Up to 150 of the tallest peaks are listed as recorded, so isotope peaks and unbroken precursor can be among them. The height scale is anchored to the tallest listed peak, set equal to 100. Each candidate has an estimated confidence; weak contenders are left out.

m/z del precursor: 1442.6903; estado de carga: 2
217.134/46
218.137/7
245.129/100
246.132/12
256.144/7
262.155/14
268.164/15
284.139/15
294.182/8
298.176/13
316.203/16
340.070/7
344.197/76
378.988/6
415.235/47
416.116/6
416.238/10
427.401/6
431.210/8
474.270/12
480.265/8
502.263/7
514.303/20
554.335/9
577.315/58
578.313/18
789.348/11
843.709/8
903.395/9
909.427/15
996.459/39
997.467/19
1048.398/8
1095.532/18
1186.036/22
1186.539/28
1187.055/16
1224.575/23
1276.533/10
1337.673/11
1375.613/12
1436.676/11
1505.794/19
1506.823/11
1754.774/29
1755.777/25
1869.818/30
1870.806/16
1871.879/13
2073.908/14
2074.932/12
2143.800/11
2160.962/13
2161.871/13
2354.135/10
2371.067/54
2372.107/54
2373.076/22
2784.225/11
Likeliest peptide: AVPFVPISGFN[+0.9840]GDNMLEVSSNMPWFK (prob. 0.95)
Theoretical neutral mass: 2883.3612 Da; Precursor error: +1.7 ppm; Cleavages seen: 15 of 25; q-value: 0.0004; Measured neutral mass: 2883.366 Da
Matched peaks: 294.182 is y2 | 480.265 is y3 | 577.315 is y4 | 909.427 is y7 | 996.459 is y8 | 1095.532 is y9 | 1224.575 is y10 | 1337.673 is y11 | 1754.774 is y15 | 1869.818 is y16 | 2073.908 is y18 | 2160.962 is y19 | 2371.067 is y21 | 1186.036 is y21^2 | 268.164 is b3 | 415.235 is b4 | 514.303 is b5 | 1871.879 is b18-NH3 | 217.134 is internal PF-CO | 245.129 is internal PF | 256.144 is internal PW-CO | 284.139 is internal PW | 298.176 is internal PIS | 344.197 is internal VPF | 431.210 is internal PWF | 502.263 is internal PISGF | 554.335 is internal PFVPI | 218.137 is internal PF-CO 13C | 246.132 is internal PF 13C | 416.238 is b4 13C | 578.313 is y4 13C | 997.467 is y8 13C | 1186.539 is y21^2 13C | 1755.777 is y15 13C | 1870.806 is y16 13C

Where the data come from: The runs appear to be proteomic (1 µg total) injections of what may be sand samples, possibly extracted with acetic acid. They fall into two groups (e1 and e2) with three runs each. The peptides result from digestion with trypsin. Ions fragmented via HCD.